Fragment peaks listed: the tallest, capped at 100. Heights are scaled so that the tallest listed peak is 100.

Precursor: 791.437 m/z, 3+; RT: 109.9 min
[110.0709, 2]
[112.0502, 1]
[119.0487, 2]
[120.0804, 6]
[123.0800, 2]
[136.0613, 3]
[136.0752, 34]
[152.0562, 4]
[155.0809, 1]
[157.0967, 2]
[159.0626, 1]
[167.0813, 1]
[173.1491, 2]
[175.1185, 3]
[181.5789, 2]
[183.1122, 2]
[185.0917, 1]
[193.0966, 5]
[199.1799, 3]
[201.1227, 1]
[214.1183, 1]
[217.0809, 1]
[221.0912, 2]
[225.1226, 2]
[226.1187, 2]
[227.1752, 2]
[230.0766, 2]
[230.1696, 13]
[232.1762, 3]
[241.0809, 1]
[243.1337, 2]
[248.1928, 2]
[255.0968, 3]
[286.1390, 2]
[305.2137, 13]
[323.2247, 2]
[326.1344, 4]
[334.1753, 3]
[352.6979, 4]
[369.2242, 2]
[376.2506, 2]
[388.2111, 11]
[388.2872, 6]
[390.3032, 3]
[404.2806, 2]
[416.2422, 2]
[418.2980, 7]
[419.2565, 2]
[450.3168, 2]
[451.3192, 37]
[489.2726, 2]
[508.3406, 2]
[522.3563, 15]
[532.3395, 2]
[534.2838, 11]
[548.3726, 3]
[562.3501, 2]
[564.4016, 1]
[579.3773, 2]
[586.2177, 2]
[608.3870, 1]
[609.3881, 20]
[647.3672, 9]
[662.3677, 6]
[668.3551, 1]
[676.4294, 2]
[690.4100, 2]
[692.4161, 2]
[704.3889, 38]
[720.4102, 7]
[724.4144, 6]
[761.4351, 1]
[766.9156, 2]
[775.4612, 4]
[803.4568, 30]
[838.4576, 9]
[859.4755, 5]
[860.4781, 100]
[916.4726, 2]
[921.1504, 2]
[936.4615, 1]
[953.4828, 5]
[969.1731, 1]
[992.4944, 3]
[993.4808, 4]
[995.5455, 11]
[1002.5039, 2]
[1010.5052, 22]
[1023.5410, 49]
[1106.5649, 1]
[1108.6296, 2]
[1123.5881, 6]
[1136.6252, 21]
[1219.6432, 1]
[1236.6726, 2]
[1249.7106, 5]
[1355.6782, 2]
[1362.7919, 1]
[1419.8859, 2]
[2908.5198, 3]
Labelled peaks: {"451.3192": "y1", "522.3563": "y2", "609.3881": "y3", "724.4144": "y4", "838.4576": "y5", "953.4828": "y6", "1010.5052": "y7", "1123.5881": "y8", "1236.6726": "y9", "419.2565": "b1", "534.2838": "b2", "647.3672": "b3", "704.3889": "b4", "803.4568": "b5", "860.4781": "b6", "1023.5410": "b7", "1136.6252": "b8", "1249.7106": "b9", "1362.7919": "b10", "936.4615": "y6-17", "992.4944": "y7-18", "993.4808": "y7-17", "1106.5649": "y8-17", "1219.6432": "y9-17", "775.4612": "a5", "995.5455": "a7", "1108.6296": "a8", "157.0967": "int(GV)", "193.0966": "int(GY-28)", "199.1799": "int(LL-28)", "214.1183": "int(GVG)", "221.0912": "int(GY)", "227.1752": "int(LL)", "230.0766": "int(DN)", "286.1390": "int(DLG)", "334.1753": "int(GYL)", "136.0752": "immonium Y", "305.2137": "tag ion"}
First choice: [+304.2071]-NDLGVGYLLLGDNDSAK[+304.2071] (99%)
Elemental formula: C92[13C]14H172N22[15N]4O34
Calculated mass: 2371.2880 Da
Explained intensity: 74%
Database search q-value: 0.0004
Protein: Aspartyl/asparaginyl beta-hydroxylase (Asph, Q8BSY0)
Protein positions: 441-457
Measured neutral mass: 2371.289 Da
Residues the ladder does not order: none

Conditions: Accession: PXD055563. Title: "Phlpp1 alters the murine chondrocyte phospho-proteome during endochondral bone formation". Taxonomy: Mus musculus. Sample details: material: chondrocytes; extract: phosphopeptide enriched (Fe-NTA); fraction: 07. The digest was prepared with trypsin. Spectra were acquired on Orbitrap Fusion Lumos.